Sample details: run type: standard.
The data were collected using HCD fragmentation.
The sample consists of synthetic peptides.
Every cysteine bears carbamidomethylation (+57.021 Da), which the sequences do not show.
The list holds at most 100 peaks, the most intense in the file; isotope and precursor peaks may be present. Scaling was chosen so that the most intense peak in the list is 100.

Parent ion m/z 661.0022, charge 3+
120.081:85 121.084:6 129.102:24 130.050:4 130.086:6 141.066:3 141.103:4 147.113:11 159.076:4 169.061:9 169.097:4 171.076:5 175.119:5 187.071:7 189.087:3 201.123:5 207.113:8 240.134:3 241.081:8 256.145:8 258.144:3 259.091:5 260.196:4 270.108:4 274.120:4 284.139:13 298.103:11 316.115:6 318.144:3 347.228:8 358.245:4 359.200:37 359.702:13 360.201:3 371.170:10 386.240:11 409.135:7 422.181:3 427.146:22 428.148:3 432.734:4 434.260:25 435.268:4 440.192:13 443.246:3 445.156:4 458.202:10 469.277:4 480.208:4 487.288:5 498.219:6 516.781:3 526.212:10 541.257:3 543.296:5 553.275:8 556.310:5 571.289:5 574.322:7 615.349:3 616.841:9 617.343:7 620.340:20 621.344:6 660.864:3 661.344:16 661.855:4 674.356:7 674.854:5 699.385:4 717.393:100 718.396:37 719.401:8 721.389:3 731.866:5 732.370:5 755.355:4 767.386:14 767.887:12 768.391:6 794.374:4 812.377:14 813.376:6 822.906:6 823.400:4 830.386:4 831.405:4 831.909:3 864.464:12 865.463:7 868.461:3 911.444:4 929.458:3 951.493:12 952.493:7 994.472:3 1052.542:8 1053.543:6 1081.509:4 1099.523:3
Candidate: EGEEVKTGVTSFPWSSIK (confident, 99%)
Modifications: none | Chemical formula: C89H137N21O30 | Theoretical neutral mass: 1979.9840 Da | Share of listed intensity explained: 72% | Residues the ladder does not order: E1-G2, V5-G8
Fragment ions: 147.113 -> y(1), 260.196 -> y(2), 347.228 -> y(3), 434.260 -> y(4), 620.340 -> y(5), 717.393 -> y(6), 359.200 -> y(6)++, 864.464 -> y(7), 432.734 -> y(7)++, 951.493 -> y(8), 1052.542 -> y(9), 187.071 -> b(2), 316.115 -> b(3), 445.156 -> b(4), 830.386 -> b(8), 929.458 -> b(9), 129.102 -> y(1)-H2O, 130.086 -> y(1)-NH3, 699.385 -> y(6)-H2O, 169.061 -> b(2)-H2O, 298.103 -> b(3)-H2O, 427.146 -> b(4)-H2O, 526.212 -> b(5)-H2O, 755.355 -> b(7)-H2O, 812.377 -> b(8)-H2O, 911.444 -> b(9)-H2O, 1099.523 -> b(11)-H2O, 159.076 -> a(2), 171.076 -> internal TS-H2O, 189.087 -> internal TS, 201.123 -> internal VT, 240.134 -> internal TGV-H2O, 241.081 -> internal EE-H2O, 256.145 -> internal PW-CO, 258.144 -> internal TGV, 259.091 -> internal EE, 274.120 -> internal WS, 284.139 -> internal PW, 371.170 -> internal PWS, 386.240 -> internal VKTG, 458.202 -> internal PWSS, 571.289 -> internal PWSSI, 120.081 -> imm(F), 121.084 -> imm(F) isotope, 359.702 -> y(6)++ isotope, 360.201 -> y(6)++ 2nd isotope, 428.148 -> b(4)-H2O isotope, 621.344 -> y(5) isotope, 718.396 -> y(6) isotope, 719.401 -> y(6) 2nd isotope, 813.376 -> b(8)-H2O isotope, 865.463 -> y(7) isotope, 952.493 -> y(8) isotope, 1053.543 -> y(9) isotope